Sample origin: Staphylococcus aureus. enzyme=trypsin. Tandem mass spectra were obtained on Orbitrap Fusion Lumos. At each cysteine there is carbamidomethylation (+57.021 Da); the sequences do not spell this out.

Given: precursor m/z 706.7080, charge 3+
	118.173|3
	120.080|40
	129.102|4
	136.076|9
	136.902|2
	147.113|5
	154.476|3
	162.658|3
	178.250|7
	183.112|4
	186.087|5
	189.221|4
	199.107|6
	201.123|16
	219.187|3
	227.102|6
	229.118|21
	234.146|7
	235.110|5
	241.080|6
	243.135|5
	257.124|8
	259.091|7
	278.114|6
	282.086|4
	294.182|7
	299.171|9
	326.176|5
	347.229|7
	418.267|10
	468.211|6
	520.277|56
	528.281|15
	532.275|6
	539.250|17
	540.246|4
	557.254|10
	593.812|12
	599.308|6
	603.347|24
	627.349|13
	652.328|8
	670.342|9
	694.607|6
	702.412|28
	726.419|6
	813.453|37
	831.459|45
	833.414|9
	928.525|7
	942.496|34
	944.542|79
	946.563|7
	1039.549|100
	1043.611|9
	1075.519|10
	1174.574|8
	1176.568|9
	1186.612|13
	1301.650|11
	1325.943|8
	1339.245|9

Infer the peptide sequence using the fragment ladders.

Since the precursor at m/z 706.7080 has charge 3+, its neutral mass is 2117.102 Da.

y series read C-terminus first; origin at water plus a proton (19.018):
y1 147.113: +128.095 = K
y2 234.146: +87.033 = S
y3 347.229: +113.083 = L/I
y4 418.267: +71.038 = A
y6 603.347: +185.080 = perhaps A + N, or G + Q (order unknown)
y7 702.412: +99.065 = V
y8 831.459: +129.047 = E
y9 944.542: +113.083 = L/I
y10 1043.611: +99.069 = V
Whole peptide (MH+) minus the last y ion: 1074.50 = an unread stretch

We read the b series from the N-terminus, starting from a proton (1.007):
b2 259.091: +258.084 = maybe E + E
b? 557.254: +298.163 = an unread stretch
b? 670.342: +113.088 = L/I
b? 833.414: +163.072 = Y
b? 1075.519: +242.105 = perhaps N + Q (order unknown)
b? 1174.574: +99.055 = V

The steps fix [258.084][298.163]LY[242.105]VLEV[185.080]ALSK, where a mass stands for residues that they leave open. L is written for L/I.

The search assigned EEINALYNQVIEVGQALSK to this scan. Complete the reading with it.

258.084: EE, 258.085 by calculation
298.163: INA, 298.164 by calculation
242.105: NQ, 242.102 by calculation
185.080: GQ, 185.080 by calculation
Peptide mass: 2117.100 Da (calculated).

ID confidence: 99%
What each peak is: 129.102 -> y1-H2O | 136.076 -> Imm-Y | 147.113 -> y1 | 186.087 -> internal NA | 201.123 -> y4-NH3++ | 229.118 -> internal EV | 234.146 -> y2 | 241.080 -> b2-H2O | 243.135 -> internal EI | 257.124 -> internal GQA | 259.091 -> b2 | 278.114 -> internal YN | 299.171 -> internal INA | 347.229 -> y3 | 418.267 -> y4 | 468.211 -> b4-H2O | 539.250 -> b5-H2O | 557.254 -> b5 | 603.347 -> y6 | 652.328 -> b6-H2O | 670.342 -> b6 | 702.412 -> y7 | 813.453 -> y8-H2O | 831.459 -> y8 | 833.414 -> b7 | 944.542 -> y9 | 1043.611 -> y10 | 1075.519 -> b9 | 1174.574 -> b10